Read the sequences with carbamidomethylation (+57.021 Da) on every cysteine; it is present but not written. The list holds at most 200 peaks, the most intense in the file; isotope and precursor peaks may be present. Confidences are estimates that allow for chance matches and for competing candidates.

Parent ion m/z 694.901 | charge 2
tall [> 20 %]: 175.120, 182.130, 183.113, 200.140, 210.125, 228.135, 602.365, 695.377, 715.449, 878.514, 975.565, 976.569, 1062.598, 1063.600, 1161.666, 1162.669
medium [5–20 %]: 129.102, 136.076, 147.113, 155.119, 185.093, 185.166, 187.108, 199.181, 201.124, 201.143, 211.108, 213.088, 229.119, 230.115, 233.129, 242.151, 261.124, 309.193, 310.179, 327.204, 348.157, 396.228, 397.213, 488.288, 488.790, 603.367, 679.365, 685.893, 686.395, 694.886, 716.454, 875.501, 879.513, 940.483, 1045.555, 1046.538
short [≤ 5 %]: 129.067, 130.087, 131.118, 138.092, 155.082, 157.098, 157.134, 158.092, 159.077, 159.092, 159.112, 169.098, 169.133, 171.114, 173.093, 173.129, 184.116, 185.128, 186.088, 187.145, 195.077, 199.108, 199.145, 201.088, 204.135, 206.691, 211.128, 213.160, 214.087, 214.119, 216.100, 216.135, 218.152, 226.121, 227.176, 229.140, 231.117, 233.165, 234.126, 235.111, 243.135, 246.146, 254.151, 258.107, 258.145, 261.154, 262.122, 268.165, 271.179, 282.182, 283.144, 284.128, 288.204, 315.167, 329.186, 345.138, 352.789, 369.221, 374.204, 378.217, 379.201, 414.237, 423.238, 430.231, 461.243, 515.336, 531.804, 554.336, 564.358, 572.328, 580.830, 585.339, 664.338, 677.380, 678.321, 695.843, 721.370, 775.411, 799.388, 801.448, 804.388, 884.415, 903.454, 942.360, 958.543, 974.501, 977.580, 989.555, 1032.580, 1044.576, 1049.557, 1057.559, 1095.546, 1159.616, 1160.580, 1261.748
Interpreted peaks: none made
Assignment: unassigned

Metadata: Proteins were cut into peptides with trypsin. Instrument used: Orbitrap Fusion Lumos.